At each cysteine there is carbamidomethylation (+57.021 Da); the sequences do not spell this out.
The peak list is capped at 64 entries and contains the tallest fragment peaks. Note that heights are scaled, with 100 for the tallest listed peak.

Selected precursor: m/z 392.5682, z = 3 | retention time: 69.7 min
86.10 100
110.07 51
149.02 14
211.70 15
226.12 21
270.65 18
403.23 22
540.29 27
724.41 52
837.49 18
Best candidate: LPQLAIHLDR
ID confidence: 90%
Theoretical neutral mass: 1174.6822 Da | Precursor error: +0.4 ppm | Matched intensity: 91% | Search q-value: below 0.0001
Fragment matches: [(86.10, "imm(L/I)"), (110.07, "imm(H)"), (226.12, "int(PQ)"), (270.65, "y4 2+"), (403.23, "y3"), (540.29, "y4"), (724.41, "y6"), (837.49, "y7")]

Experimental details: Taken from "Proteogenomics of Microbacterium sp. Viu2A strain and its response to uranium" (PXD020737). Source organism: Microbacterium sp. The sample: strain: Viu2A. Proteins were cut into peptides with trypsin. Acquired on Q Exactive HF.